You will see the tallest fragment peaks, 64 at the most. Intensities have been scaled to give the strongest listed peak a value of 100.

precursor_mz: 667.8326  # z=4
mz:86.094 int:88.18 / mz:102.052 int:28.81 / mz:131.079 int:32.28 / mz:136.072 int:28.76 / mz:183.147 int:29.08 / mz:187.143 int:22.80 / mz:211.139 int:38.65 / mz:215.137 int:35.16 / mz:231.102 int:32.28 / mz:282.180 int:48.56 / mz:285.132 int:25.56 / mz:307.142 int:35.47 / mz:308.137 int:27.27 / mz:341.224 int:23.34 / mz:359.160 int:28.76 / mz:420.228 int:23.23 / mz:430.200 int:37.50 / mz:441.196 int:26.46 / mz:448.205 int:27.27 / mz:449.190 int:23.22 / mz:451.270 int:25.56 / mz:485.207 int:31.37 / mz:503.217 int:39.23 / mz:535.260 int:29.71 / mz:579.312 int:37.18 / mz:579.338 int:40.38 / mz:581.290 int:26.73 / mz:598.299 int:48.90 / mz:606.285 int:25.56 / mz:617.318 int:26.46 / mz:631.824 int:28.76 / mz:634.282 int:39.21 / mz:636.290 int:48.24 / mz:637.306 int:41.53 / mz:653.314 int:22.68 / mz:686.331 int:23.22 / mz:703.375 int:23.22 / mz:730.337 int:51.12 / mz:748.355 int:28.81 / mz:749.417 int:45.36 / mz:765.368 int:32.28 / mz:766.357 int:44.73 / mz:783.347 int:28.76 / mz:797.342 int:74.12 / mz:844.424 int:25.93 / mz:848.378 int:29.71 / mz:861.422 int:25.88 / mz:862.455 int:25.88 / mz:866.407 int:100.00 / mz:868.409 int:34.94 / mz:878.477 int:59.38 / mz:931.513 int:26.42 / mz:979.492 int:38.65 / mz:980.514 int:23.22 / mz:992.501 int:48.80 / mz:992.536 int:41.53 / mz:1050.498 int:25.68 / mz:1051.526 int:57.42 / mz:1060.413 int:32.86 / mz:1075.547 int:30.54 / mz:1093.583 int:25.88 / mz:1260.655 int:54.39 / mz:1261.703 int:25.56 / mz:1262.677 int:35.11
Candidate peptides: {"SASSSTINLMVSTEPLALTETDIC[Carbamidomethyl]K": "90%"}
PTMs: carbamidomethylation on C24 | Formula: C111H190N28O43S2 | Error: +1.1 ppm | Bonds covered: 10 of 24 | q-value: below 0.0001 | Protein's organism: Homo sapiens | Neutral mass: 2667.301 Da
Fragment ions:
mz:86.094 int:88.18 immonium L/I / mz:102.052 int:28.81 unknown / mz:131.079 int:32.28 unknown / mz:136.072 int:28.76 unknown / mz:183.147 int:29.08 unknown / mz:187.143 int:22.80 unknown / mz:211.139 int:38.65 unknown / mz:215.137 int:35.16 unknown / mz:231.102 int:32.28 unknown / mz:282.180 int:48.56 int PLA / mz:285.132 int:25.56 unknown / mz:307.142 int:35.47 y2 / mz:308.137 int:27.27 unknown / mz:341.224 int:23.34 unknown / mz:359.160 int:28.76 unknown / mz:420.228 int:23.23 y3 / mz:430.200 int:37.50 unknown / mz:441.196 int:26.46 unknown / mz:448.205 int:27.27 unknown / mz:449.190 int:23.22 unknown / mz:451.270 int:25.56 unknown / mz:485.207 int:31.37 unknown / mz:503.217 int:39.23 b6-H2O / mz:535.260 int:29.71 y4 / mz:579.312 int:37.18 unknown / mz:579.338 int:40.38 unknown / mz:581.290 int:26.73 unknown / mz:598.299 int:48.90 unknown / mz:606.285 int:25.56 unknown / mz:617.318 int:26.46 unknown / mz:631.824 int:28.76 unknown / mz:634.282 int:39.21 unknown / mz:636.290 int:48.24 y5 / mz:637.306 int:41.53 unknown / mz:653.314 int:22.68 unknown / mz:686.331 int:23.22 unknown / mz:703.375 int:23.22 unknown / mz:730.337 int:51.12 b8-H2O / mz:748.355 int:28.81 b8 / mz:749.417 int:45.36 unknown / mz:765.368 int:32.28 unknown / mz:766.357 int:44.73 unknown / mz:783.347 int:28.76 unknown / mz:797.342 int:74.12 unknown / mz:844.424 int:25.93 unknown / mz:848.378 int:29.71 y7-H2O / mz:861.422 int:25.88 b9 / mz:862.455 int:25.88 unknown / mz:866.407 int:100.00 y7 / mz:868.409 int:34.94 unknown / mz:878.477 int:59.38 unknown / mz:931.513 int:26.42 unknown / mz:979.492 int:38.65 y8 / mz:980.514 int:23.22 unknown / mz:992.501 int:48.80 unknown / mz:992.536 int:41.53 unknown / mz:1050.498 int:25.68 y9 / mz:1051.526 int:57.42 unknown / mz:1060.413 int:32.86 unknown / mz:1075.547 int:30.54 unknown / mz:1093.583 int:25.88 unknown / mz:1260.655 int:54.39 y11 / mz:1261.703 int:25.56 unknown / mz:1262.677 int:35.11 unknown

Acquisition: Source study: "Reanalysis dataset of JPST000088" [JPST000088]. Sample from Homo sapiens. Protease used: trypsin. Acquired on TripleTOF 5600.